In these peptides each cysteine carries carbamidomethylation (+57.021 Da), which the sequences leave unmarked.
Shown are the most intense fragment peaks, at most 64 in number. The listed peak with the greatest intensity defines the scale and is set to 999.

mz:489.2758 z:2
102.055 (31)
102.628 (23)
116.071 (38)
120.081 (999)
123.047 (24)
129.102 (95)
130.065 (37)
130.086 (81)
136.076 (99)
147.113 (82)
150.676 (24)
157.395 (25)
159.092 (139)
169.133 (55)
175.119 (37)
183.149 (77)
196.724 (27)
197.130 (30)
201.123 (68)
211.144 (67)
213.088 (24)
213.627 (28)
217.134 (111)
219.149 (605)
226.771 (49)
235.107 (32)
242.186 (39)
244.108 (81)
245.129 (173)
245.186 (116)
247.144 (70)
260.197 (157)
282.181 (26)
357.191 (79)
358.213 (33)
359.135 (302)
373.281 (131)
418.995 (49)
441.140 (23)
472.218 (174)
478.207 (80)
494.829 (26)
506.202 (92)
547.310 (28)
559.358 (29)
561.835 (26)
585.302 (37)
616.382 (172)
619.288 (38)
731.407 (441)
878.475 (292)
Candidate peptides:
* VFDGWILK (99%)
Modifications: none
Monoisotopic mass: 976.5382 Da
Precursor mass error: -1.2 ppm
Share of listed intensity explained: 72%
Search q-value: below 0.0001
Protein's organism: Homo sapiens
Peak labels: imm(F) 120.081, y1-H2O 129.102, y1-NH3 130.086, y1 147.113, imm(W) 159.092, a2 219.149, y2-H2O 242.186, int GW 244.108, b2 247.144, y2 260.197, int GWI 357.191, int DGW 359.135, y3 373.281, int DGWI 472.218, int FDGW 506.202, y4 559.358, y5 616.382, y6 731.407, y7 878.475

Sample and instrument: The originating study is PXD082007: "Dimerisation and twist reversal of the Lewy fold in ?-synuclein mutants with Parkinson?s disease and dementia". The origin of the sample is Homo sapiens. Sarkosyl-insoluble pellets dissolved in hexafluoroisopropanol, dried, reduced/alkylated in urea, digested with Lys-C then trypsin, desalted on C18/Poros R3 stage tips; label-free LC-MS/MS on Q Exactive Plus Orbitrap. Sample details: material: brain; extract: sarkosyl-insoluble fraction; clinical group: Parkinson's disease; method: label-free LC-MS/MS, Q Exactive Plus. Digestion enzyme: trypsin. Fragmentation method: HCD.